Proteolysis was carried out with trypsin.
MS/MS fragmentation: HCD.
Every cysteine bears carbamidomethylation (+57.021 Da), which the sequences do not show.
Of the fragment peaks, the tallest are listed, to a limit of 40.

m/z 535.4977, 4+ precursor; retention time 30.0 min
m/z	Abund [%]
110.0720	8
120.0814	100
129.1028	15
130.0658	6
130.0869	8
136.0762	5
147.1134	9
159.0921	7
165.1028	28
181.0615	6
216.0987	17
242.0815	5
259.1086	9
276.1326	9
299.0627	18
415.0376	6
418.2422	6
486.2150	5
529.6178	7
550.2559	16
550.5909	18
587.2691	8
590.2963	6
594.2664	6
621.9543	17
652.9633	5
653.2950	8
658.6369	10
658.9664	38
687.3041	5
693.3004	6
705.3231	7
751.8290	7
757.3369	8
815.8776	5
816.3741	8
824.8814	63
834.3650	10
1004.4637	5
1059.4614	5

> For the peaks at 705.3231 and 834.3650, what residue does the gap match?
The gap amounts to 129.0419; the matching residue is glutamate (E) at residue mass 129.0426.

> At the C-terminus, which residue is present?
K (lysine).

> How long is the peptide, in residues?
The peptide is 17 residues long.

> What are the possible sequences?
{"FQSQPYRGGFHEDQWEK": "99%"}

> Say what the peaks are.
110.0720 (imm H) | 120.0814 (imm F) | 129.1028 (y1-H2O) | 130.0869 (y1-NH3) | 136.0762 (imm Y) | 147.1134 (y1) | 159.0921 (imm W) | 216.0987 (int QS) | 259.1086 (b2-NH3) | 276.1326 (b2) | 486.2150 (y7²⁺) | 550.2559 (y13³⁺) | 550.5909 (y13³⁺ iso1) | 590.2963 (y4) | 705.3231 (y5) | 815.8776 (y13-H2O²⁺) | 816.3741 (y13-NH3²⁺) | 824.8814 (y13²⁺) | 834.3650 (y6) | 1004.4637 (b9-NH3)